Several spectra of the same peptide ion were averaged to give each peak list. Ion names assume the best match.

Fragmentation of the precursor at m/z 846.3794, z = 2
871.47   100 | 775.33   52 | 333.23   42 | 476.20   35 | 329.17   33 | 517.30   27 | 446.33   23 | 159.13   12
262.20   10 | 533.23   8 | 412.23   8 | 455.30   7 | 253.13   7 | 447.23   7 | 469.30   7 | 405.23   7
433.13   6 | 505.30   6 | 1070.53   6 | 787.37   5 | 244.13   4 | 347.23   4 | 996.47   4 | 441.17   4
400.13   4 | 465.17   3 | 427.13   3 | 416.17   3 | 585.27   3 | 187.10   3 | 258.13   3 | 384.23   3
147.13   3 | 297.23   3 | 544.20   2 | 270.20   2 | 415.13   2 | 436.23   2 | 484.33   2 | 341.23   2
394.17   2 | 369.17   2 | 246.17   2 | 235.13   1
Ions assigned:
y1 +K 147.13
y2 +D 262.20
y3 +A 333.23
y4 +L 446.33
y5 +A 517.30
y8 +PEQ 871.47
y8^2+ 436.23
y13^2+ 775.33
b3 +AAW 329.17
b4 +M[Oxidation] 476.20
b5 +G 533.23
y2-18 244.13
a5 505.30
immonium W 159.13
y4 isotope 447.23
Best hit: AAWM[Oxidation]GQC[Carbamidomethyl]PEQALADK (99%)
Molecular formula: C71H110N20O24S2
Matched intensity: 77%

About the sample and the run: The sample was taken from Rattus norvegicus. Which fragmentation method? CID. The fragment scans are low resolution (about ±0.5 m/z).